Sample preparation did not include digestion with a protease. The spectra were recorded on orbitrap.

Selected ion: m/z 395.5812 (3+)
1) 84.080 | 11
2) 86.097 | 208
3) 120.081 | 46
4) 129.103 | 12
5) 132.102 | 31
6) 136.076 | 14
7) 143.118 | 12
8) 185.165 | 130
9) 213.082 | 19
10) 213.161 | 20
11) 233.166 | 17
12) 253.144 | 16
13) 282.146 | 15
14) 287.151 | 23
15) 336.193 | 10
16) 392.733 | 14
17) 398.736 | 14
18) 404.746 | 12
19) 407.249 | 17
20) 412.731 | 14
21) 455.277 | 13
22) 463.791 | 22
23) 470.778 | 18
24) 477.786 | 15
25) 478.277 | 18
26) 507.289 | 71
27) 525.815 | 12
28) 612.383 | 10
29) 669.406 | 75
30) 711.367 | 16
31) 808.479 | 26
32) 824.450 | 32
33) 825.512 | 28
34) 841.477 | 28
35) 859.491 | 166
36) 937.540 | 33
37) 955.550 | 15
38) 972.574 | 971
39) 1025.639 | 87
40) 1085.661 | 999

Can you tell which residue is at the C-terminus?
Leucine or isoleucine, i.e. L/I.

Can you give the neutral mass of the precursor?
A neutral mass of 1183.722 Da follows from (m/z − 1.00728) × 3.

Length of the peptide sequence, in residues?
It contains 11 residues.

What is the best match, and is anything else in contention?
VLFRGGPRGLL - confident

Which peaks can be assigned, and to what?
immonium L/I at 86.10; immonium F at 120.08; y1 at 132.10; a2 at 185.17; b2 at 213.16; y8-NH3 2+ at 404.75; b9 2+ at 470.78; y9-NH3 2+ at 478.28; y6 at 612.38; y7 at 669.41; y8-NH3 at 808.48; y8 at 825.51; y9-NH3 at 955.55; y9 at 972.57; y10 at 1085.66

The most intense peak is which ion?
Assignment for m/z 1085.661: y10, i.e. the last 10 residues (LFRGGPRGLL), charge 1+.

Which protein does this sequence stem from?
Translocon-associated protein subunit alpha (SSR1, P43307), residues 19 to 29.